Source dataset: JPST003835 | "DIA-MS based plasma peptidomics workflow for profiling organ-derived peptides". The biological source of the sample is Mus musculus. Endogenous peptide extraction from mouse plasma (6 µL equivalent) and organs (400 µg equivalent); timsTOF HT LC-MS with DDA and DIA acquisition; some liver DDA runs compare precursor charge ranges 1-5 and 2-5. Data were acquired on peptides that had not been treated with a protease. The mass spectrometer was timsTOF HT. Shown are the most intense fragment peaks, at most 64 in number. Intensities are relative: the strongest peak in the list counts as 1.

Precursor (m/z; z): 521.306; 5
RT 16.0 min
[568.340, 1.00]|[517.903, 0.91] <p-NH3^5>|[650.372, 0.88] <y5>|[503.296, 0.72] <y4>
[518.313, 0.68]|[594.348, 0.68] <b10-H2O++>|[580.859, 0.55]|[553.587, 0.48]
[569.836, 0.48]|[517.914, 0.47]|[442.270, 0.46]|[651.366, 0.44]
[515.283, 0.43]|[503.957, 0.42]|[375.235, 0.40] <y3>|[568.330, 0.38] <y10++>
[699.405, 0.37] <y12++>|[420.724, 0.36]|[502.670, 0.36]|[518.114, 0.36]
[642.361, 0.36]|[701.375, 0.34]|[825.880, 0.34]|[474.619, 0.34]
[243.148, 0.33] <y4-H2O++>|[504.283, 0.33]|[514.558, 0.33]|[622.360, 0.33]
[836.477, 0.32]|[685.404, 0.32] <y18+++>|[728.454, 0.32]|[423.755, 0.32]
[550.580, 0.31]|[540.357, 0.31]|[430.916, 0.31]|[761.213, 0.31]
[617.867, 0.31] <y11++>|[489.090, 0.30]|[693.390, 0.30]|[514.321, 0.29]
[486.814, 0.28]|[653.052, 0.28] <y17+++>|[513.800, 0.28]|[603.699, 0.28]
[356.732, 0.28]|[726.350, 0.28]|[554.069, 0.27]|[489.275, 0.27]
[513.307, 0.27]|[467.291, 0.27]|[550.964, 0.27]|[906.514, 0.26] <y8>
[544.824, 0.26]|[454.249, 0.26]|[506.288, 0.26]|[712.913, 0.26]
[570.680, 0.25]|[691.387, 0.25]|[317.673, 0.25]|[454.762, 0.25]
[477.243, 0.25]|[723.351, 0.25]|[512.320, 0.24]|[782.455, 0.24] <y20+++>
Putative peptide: EKYKPFKGVKYVTKAGKFQVRT
Assignment confidence: fairly confident, 90%
Chemical formula: C123H196N32O30; Calculated monoisotopic mass: 2601.4795 Da; Matched intensity: 26%; Bonds covered: 10 of 21; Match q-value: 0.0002; Species: Mus musculus; Residues whose order the peaks leave open: E1-K2, Y3-K4, F6-K10, T13-K14, A15-K17, V20-T22